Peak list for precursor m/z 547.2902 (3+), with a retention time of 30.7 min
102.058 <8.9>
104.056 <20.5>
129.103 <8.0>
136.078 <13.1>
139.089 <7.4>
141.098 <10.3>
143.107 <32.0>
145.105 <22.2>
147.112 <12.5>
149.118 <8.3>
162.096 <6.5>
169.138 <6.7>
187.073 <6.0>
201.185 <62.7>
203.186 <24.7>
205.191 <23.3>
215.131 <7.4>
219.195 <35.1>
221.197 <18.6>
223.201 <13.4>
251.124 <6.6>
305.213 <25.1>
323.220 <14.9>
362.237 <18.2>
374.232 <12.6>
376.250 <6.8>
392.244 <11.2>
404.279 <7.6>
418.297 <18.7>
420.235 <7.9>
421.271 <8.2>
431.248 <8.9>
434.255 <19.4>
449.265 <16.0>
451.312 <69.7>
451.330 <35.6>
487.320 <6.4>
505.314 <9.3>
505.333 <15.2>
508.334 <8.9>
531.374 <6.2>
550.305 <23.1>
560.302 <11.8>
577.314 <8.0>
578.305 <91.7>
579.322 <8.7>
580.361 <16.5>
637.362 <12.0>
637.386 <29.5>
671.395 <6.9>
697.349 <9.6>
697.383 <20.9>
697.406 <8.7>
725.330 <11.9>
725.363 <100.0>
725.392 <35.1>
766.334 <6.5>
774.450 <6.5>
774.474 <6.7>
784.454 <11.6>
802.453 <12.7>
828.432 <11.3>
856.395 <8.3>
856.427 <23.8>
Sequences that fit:
* (+304.21)-GSEFMFGEK(+304.21) (very strong)
PTMs: an iTRAQ 8-plex tag on the N-terminus and an iTRAQ 8-plex tag on K9 | Molecular formula: C60[13C]14H114N16[15N]2O21S | Monoisotopic mass: 1638.8537 Da | From protein: Ribosomal RNA processing 12 homolog (RRP12, A0ABI7Y005) | Position in protein: 266-274 | Protein's organism: Felis catus
Labelled peaks:
ion	m/z
b4	725.363
b3	578.305
y1	451.312
y3	637.386
intact tag	305.213
b5	856.427
a3	550.305
a4	697.383
b1	362.237
y2	580.361
b2	449.265
b3-H2O	560.302
y4	784.454
b2-H2O	431.248
a2	421.271

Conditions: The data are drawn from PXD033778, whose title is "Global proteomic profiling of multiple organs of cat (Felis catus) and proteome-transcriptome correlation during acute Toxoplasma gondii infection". Sample organism: Felis catus. Conditions of this sample: time: 7 days post-infection. Protein cleavage by trypsin. Instrument of acquisition: TripleTOF 5600.